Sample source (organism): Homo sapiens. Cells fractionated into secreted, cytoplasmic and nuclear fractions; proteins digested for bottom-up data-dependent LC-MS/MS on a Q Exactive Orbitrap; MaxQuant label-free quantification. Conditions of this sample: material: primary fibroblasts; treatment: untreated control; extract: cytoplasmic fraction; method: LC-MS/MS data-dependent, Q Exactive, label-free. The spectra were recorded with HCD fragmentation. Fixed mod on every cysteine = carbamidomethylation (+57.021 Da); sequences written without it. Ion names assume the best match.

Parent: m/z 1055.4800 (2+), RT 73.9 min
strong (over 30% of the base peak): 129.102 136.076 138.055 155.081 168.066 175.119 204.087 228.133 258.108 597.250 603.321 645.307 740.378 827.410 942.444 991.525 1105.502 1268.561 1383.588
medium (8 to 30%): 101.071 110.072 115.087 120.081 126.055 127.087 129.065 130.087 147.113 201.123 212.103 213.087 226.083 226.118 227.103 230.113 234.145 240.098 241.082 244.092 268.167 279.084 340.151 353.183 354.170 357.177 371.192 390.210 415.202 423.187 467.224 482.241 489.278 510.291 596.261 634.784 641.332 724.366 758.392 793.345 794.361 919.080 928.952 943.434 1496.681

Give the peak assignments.
y(1)+ +R 175.119, y(3)+ +NT 390.210, y(4)+ +V 489.278, y(5)+ +N 603.321, y(6)+ +H 740.378, y(7)+ +S 827.410, y(8)+ +D 942.444, y(9)+ +Y 1105.502, y(10)+ +Y 1268.561, y(10)++ 634.784, y(11)+ +D 1383.588, y(12)+ +L 1496.681, b(2)+ +QE 258.108, b(3)+ +L 371.192, b(2)-H2O+ 240.098, b(2)-NH3+ 241.082, b(3)-H2O+ 353.183, b(3)-NH3+ 354.170, b(4)-H2O+ 467.224, b(5)-H2O+ 596.261, b(5)-NH3+ 597.250, a(1)+ 101.071, a(2)+ 230.113, internal-NE-H2O 226.083, internal-LN 228.133, internal-NE 244.092, internal-ELN 357.177, imm H 110.072, imm Y 136.076

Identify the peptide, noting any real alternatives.
QELNELDYYDSHNVNTR (99%)

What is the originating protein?
Alpha-actinin-4 (ACTN4, O43707), residues 478 to 494.